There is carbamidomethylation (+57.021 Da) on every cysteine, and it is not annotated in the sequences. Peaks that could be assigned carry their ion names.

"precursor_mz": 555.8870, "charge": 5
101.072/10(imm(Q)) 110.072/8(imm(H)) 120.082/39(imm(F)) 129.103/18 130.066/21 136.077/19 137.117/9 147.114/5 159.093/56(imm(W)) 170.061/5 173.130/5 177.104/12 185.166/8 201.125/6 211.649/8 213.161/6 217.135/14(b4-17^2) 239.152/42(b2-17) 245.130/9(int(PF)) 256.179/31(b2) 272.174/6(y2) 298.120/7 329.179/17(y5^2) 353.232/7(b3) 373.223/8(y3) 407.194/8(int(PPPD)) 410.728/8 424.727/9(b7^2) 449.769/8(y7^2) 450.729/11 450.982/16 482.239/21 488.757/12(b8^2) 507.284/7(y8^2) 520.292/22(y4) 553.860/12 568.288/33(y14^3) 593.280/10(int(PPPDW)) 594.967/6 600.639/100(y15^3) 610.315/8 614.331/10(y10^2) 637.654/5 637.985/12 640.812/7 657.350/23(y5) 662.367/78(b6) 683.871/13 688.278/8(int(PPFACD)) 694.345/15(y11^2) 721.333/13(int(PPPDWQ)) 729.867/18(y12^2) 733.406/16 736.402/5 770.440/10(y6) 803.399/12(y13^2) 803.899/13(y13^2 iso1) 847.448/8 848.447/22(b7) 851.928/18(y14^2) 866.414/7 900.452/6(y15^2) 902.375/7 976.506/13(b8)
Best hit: VRPPPDWQPPFACDVDKLHFTPR (prob. 99%)
Calculated monoisotopic mass: 2774.3751 Da
Error: +8.5 ppm
Backbone bonds with an ion: 17 of 22

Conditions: Biological source: Homo sapiens. Sample details: extract: whole proteome; method: triplex SILAC (light/medium/heavy), basic reversed-phase fractionation, Q Exactive; silac mix: light DMSO, medium lenalidomide 1 uM, heavy lenalidomide 10 uM; fraction: 19. The enzyme used for digestion was trypsin. The data were collected using HCD fragmentation.